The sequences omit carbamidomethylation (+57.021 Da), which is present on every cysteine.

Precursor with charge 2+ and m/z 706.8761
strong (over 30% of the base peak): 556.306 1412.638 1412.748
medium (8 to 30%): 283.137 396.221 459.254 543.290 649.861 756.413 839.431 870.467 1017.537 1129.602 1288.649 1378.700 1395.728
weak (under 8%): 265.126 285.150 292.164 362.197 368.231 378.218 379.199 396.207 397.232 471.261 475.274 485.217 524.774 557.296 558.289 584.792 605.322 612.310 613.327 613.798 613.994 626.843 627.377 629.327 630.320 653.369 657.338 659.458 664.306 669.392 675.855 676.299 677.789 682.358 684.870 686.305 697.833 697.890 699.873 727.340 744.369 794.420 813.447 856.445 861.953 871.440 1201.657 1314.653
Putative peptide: NPALFNSLPPSQK
Conf.: almost certain
Modified residues: none
Elemental formula: C64H101N17O19
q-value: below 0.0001
Measured neutral mass: 1411.738 Da
Order taken from the database: S11-K13
Marked peaks:
b3-H2O 265.126
b3 283.137
y3 362.197
a4 368.231
b4-H2O 378.218
b4-NH3 379.199
b4 396.221
y4 459.254
b5 543.290
y5 556.306
y10-NH3 2+ 557.296
int. PALFNS 630.320
y12 2+ 649.861
b6 657.338
y6 669.392
b7-NH3 727.340
b7 744.369
y7 756.413
b8-H2O 839.431
y8 870.467
y9 1017.537
y11 1201.657
prec 1412.748

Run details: This one is from Akkermansia muciniphila ATCC BAA-835. Conditions of this sample: strain: ATCC BAA-835; treatment: monoculture; medium: BHI base medium; material: cell pellet; time: 24 h. The proteins were cleaved with trypsin. The measurements were made on timsTOF Pro.